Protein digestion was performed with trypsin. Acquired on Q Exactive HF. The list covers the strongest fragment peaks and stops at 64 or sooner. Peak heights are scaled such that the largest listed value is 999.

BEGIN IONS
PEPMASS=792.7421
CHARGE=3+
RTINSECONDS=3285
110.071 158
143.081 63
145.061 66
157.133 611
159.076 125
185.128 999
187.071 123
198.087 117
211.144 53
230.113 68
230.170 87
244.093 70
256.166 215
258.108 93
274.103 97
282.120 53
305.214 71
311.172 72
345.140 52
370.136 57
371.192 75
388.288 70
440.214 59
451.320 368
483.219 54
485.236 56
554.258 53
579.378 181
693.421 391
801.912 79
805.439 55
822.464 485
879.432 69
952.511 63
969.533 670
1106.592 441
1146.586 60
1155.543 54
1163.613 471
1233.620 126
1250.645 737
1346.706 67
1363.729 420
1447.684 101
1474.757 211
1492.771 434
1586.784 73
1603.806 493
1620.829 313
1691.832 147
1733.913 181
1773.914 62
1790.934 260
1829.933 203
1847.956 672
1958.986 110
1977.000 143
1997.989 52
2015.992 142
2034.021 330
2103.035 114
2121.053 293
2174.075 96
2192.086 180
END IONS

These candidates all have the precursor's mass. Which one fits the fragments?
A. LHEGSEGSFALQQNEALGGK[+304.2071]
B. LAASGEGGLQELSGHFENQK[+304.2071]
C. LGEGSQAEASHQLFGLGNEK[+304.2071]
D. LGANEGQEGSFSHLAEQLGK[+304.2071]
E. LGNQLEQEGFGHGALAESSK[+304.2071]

B, namely LAASGEGGLQELSGHFENQK[+304.2071].

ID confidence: 99%
Assigned peaks: imm(H) 110.071; int. AA 143.081; int. SG 145.061; a2 157.133; int. AS 159.076; b2 185.128; int. GE 187.071; int. AAS 230.113; int. EN 244.093; b3 256.166; int. QE 258.108; int. SGE 274.103; int. SGH 282.120; whole tag 305.214; int. ASGE 345.140; int. LQE 371.192; y1 451.320; y2 579.378; y3 693.421; y11-H2O++ 801.912; y4-NH3 805.439; y4 822.464; y5-NH3 952.511; y5 969.533; y6 1106.592; y7-NH3 1146.586; y7 1163.613; y8-NH3 1233.620; y8 1250.645; y9-NH3 1346.706; y9 1363.729; y10-H2O 1474.757; y10 1492.771; y11-NH3 1603.806; y11 1620.829; y12 1733.913; y13-NH3 1773.914; y13 1790.934; y14-H2O 1829.933; y14 1847.956; y15-H2O 1958.986; y15 1977.000; y16 2034.021; y17-H2O 2103.035; y17 2121.053; y18-H2O 2174.075; y18 2192.086